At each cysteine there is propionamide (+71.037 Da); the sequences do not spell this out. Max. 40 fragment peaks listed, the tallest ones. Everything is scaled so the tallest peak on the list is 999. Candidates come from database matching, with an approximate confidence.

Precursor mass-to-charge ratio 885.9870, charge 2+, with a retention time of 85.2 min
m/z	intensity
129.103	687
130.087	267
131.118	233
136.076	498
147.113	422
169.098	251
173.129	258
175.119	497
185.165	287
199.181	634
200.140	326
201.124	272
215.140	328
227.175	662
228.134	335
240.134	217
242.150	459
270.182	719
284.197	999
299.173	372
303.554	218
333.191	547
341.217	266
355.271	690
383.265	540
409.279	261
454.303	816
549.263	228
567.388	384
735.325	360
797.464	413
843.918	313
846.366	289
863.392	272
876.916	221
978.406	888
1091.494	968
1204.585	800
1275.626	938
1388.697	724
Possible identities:
- ILGVLALIDQGETDWK: 0.99
Mods: none; Calculated monoisotopic mass: 1769.9564 Da; Intensity explained: 65%; Bond coverage: 12 of 15; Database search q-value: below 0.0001; Observed mass: 1769.959 Da; Residues the ladder does not order: G11-E12, T13-D14
Annotated peaks:
129.103	y1-H2O+
130.087	y1-NH3+
147.113	y1+
199.181	a2+
227.175	b2+
270.182	int. LGV
284.197	b3+
333.191	y2+
341.217	int. GVLA
355.271	a4+
383.265	b4+
549.263	y4+
567.388	b6+
735.325	y6+
846.366	y7-NH3+
863.392	y7+
978.406	y8+
1091.494	y9+
1204.585	y10+
1275.626	y11+
1388.697	y12+

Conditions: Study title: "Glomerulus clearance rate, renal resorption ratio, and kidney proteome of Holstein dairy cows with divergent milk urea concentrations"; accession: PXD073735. Sample origin: Bos taurus. The protein sample was treated with trypsin for digestion. Instrument of acquisition: Q Exactive HF.